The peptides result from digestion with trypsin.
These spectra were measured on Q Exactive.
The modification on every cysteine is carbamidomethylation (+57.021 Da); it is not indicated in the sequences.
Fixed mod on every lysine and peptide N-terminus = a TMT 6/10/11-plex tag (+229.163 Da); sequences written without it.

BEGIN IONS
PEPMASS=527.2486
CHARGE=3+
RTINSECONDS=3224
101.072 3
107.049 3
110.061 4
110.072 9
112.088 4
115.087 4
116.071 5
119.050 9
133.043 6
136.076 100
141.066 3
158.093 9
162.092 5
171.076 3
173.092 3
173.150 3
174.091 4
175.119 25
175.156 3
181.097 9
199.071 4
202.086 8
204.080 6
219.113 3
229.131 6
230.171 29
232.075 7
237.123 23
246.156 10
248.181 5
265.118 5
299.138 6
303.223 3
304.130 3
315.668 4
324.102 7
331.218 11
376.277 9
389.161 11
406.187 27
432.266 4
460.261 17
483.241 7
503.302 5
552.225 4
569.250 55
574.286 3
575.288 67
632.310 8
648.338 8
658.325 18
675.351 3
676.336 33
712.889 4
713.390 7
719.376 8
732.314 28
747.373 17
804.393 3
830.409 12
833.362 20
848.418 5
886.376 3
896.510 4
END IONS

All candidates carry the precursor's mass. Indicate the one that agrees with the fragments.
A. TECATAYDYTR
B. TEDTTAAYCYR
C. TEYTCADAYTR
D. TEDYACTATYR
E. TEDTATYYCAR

Selected: E, TEDTATYYCAR. A count of matched b and y ions gives 3 for A, 7 for B, 3 for C, 4 for D and 12 for E.

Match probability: 99%
Marked peaks:
* 136.076 = immonium Y
* 575.288 = b3
* 569.250 = y4
* 676.336 = b4
* 230.171 = whole tag
* 732.314 = y5
* 406.187 = y3
* 175.119 = y1
* 237.123 = int TY-CO
* 833.362 = y6
* 658.325 = b4-H2O
* 460.261 = b2
* 747.373 = b5
* 830.409 = b6-H2O
* 331.218 = b1
* 389.161 = y3-NH3
* 246.156 = y2
* 158.093 = y1-NH3
* 648.338 = a4
* 719.376 = a5
* 324.102 = int YC
* 232.075 = int CA
* 204.080 = int CA-CO
* 133.043 = immonium C(cam)
* 229.131 = y2-NH3
* 265.118 = int TY
* 848.418 = b6
* 552.225 = y4-NH3
* 432.266 = a2
* 112.088 = immonium R-NH3
* 303.223 = a1
* 173.092 = int TA